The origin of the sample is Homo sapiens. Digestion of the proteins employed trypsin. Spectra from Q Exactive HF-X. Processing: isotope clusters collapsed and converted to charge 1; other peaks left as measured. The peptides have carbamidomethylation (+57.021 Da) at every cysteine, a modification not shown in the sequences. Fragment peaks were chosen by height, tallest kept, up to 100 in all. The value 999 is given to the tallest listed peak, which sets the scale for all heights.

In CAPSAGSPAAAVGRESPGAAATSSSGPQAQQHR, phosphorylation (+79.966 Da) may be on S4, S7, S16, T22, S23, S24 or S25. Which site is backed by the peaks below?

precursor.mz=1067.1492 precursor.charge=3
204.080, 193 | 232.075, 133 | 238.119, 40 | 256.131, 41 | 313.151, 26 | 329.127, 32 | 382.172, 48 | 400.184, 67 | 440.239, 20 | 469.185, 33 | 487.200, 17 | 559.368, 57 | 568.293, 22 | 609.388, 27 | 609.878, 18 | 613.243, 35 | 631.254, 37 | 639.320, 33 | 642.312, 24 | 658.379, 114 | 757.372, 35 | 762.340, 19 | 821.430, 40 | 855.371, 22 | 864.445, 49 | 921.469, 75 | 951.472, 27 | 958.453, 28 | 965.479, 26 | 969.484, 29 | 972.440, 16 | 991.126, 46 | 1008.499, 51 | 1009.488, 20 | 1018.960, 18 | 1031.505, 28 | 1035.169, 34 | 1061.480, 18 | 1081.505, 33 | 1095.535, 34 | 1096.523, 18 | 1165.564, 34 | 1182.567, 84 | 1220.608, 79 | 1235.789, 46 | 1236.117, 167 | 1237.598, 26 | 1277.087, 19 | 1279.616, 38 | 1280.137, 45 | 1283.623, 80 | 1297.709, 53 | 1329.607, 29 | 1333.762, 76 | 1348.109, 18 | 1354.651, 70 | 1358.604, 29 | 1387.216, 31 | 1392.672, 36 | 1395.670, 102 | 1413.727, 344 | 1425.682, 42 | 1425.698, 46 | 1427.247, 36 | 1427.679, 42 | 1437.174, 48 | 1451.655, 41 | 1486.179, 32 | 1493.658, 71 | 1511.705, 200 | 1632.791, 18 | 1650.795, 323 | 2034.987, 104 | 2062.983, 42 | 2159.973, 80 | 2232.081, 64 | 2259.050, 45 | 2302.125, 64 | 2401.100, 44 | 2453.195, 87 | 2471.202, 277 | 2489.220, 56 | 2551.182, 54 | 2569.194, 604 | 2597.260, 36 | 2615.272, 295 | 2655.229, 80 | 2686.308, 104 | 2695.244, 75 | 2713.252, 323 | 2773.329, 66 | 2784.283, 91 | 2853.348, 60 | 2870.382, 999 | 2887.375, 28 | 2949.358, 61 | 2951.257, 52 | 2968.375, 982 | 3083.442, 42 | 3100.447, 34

S16, not T22, is consistent with y12 at 1283.623, y13 at 1354.651 and y17 at 1650.795. y11 at 1182.567, y12 at 1283.623 and y17 at 1650.795 can be matched with the modification on S16, but not with it on S23. There is a fit between y11 at 1182.567, y12 at 1283.623 and y17 at 1650.795 and S16, and none between y11 at 1182.567, y12 at 1283.623 and y17 at 1650.795 and S24. The modified residue is S16: CAPSAGSPAAAVGRES[Phospho]PGAAATSSSGPQAQQHR.

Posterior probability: 99%
Identified fragments: 204.08: a2; 232.08: b2; 238.12: int(APS-18); 256.13: int(APS); 313.15: int(PSAG); 329.13: b3; 400.18: int(PSAGS); 440.24: y3; 469.19: b5-18; 487.20: b5; 568.29: y4; 613.24: b7-18; 631.25: b7; 642.31: y12^2+; 864.45: y7; 921.47: y8; 1008.50: y9; 1031.51: y21-98^2+; 1061.48: p-17^3+; 1095.54: y10; 1182.57: y11; 1236.12: y26-98^2+; 1279.62: y27-98^2+; 1283.62: y12; 1348.11: y28-18^2+; 1354.65: y13; 1395.67: b31-98^2+; 1425.68: y14; 1451.66: b16-98; 1511.71: y32-17^2+; 1632.79: y17-18; 1650.80: y17; 2159.97: y21; 2232.08: y23-98; 2259.05: y22; 2401.10: y24; 2471.20: y26-98; 2551.18: y26-18; 2569.19: y26; 2615.27: y28-98; 2686.31: y29-98; 2695.24: y28-18; 2713.25: y28; 2773.33: y30-98; 2784.28: y29; 2853.35: y30-18; 2870.38: y31-98; 2968.38: y31